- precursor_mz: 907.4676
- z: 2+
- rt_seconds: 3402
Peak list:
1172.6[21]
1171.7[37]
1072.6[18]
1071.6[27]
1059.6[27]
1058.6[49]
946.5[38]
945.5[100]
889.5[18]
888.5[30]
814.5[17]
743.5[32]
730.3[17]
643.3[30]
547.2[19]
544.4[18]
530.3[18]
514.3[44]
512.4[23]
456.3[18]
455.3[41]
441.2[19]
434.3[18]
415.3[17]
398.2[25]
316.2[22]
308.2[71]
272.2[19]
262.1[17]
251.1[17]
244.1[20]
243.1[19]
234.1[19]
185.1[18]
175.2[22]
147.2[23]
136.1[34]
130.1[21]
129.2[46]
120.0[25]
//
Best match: EEVTALLLGGTSEPANGR (0.99)
Elemental formula: C76H128N22O29
Calculated mass: 1812.9218 Da
Precursor error: -0.6 ppm
Matched intensity: 46%
Bond coverage: 8 of 17
Protein's organism: Exaiptasia diaphana
Observed mass: 1812.921 Da
Stretches of unproven order: E1-A5, G10-T11, S12-E13, P14-G17
Peaks accounted for: {"175.2": "y1+", "514.3": "y5+", "730.3": "y7+", "888.5": "y9+", "945.5": "y10+", "1058.6": "y11+", "1171.7": "y12+", "530.3": "b5+", "814.5": "y8-NH3+", "441.2": "b4-H2O+", "512.4": "b5-H2O+", "643.3": "y6+ or b6+", "889.5": "y9+ 13C", "946.5": "y10+ 13C", "1059.6": "y11+ 13C", "1172.6": "y12+ 13C"}

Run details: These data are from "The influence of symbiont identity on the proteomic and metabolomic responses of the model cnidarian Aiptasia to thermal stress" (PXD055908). Sample origin: Exaiptasia diaphana. Sample conditions: material: host tissue fraction (symbionts removed). Digestion of the proteins employed trypsin. Instrument and fragmentation method: Orbitrap Fusion Lumos, HCD. Fragment m/z values are accurate only to about 0.5.